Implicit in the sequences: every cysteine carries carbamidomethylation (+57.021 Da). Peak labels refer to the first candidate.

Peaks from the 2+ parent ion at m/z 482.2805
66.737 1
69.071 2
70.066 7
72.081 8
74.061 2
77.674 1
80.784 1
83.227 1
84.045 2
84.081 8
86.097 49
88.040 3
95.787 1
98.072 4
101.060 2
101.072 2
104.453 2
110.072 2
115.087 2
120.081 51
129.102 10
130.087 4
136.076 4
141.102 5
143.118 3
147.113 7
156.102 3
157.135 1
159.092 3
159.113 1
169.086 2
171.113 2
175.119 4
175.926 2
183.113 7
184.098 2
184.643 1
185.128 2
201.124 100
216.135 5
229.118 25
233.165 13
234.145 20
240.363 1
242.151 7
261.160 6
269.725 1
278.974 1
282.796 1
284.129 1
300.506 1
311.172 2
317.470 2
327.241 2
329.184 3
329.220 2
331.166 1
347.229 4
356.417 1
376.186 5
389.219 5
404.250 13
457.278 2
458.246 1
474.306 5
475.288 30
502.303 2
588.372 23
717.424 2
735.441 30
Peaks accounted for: y1 +K at 147.113 | y2 +S at 234.145 | y3 +L at 347.229 | y4 +G at 404.250 | y5 +A at 475.288 | y6 +L at 588.372 | y7 +F at 735.441 | b2 +DL at 229.118 | b3 +F at 376.186 | y1-H2O at 129.102 | y1-NH3 at 130.087 | y2-H2O at 216.135 | y3-H2O at 329.220 | y5-H2O at 457.278 | y7-H2O at 717.424 | a1 at 88.040 | a2 at 201.124 | internal GL-CO at 143.118 | internal LA-CO at 157.135 | internal GL at 171.113 | internal LA at 185.128 | internal LF-CO at 233.165 | internal LAG at 242.151 | internal LF at 261.160 | internal AGLS at 329.184 | internal FLAG at 389.219 | imm K-NH3 at 84.081 | imm L/I at 86.097 | imm F at 120.081
Peptide: DLFLAGLSK
Confidence: firm, 99%
Modified residues: none; Calculated mass: 962.5437 Da; Error: +2.9 ppm; Matched intensity: 82%; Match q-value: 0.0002

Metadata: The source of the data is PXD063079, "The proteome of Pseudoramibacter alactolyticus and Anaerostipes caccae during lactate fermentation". Species listed for the study: Anaerostipes caccae and Pseudoramibacter alactolyticus. Conditions of this sample: material: cells; time: mid-exponential phase. Proteins were subjected to digestion with trypsin. The measurements used Q Exactive as the mass spectrometer and HCD for fragmentation.